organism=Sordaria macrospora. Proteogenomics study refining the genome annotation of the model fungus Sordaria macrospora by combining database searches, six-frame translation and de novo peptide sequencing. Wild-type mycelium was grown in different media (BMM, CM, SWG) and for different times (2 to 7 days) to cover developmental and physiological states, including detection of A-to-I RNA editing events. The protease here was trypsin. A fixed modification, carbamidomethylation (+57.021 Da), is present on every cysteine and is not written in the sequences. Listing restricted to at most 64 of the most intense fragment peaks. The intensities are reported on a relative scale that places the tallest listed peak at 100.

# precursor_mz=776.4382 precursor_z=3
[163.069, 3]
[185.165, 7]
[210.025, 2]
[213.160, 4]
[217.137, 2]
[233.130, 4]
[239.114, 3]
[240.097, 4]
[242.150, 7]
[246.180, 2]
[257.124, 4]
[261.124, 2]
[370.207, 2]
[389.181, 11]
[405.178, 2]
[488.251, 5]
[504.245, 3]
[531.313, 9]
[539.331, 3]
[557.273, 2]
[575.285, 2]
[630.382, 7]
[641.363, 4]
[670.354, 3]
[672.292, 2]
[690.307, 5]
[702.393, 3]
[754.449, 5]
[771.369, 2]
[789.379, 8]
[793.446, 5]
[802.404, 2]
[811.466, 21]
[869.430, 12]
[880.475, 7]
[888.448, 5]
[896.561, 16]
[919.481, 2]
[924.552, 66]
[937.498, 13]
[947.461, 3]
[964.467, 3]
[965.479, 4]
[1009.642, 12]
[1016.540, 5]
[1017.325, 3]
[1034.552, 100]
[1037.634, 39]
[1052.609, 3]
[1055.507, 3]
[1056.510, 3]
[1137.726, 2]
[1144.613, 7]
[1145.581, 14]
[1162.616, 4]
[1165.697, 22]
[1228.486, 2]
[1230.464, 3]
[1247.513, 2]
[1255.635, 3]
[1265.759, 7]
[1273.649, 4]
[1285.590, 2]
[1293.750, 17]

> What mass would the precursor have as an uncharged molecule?
2326.293 Da. Working: subtract the proton mass 1.00728 from the m/z, then multiply by 3.

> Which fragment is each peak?
246.180 is y2 +VK, 531.313 is y5 +GEV, 630.382 is y6 +V, 793.446 is y7 +Y, 880.475 is y8 +S, 937.498 is y9 +G, 1034.552 is y10 +P, 1162.616 is y11 +Q, 641.363 is b5, 754.449 is b6 +L, 811.466 is b7 +G, 924.552 is b8 +L, 1037.634 is b9 +L, 1165.697 is b10 +Q, 1293.750 is b11 +Q, 919.481 is y9-H2O, 1016.540 is y10-H2O, 1145.581 is y11-NH3, 1273.649 is y12-NH3, 896.561 is a8, 1009.642 is a9, 1265.759 is a11, 242.150 is internal LQ, 257.124 is internal QQ, 370.207 is internal LQQ, 405.178 is internal PGSY, 504.245 is internal PGSYV

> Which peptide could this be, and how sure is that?
LLREELGLLQQPGSYVGEVVK, confident

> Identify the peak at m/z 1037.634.
m/z 1037.634 is due to b9, that is, the first 9 residues (LLREELGLL), charge 1+.

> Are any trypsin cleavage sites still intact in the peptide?
1, C-terminal to R3.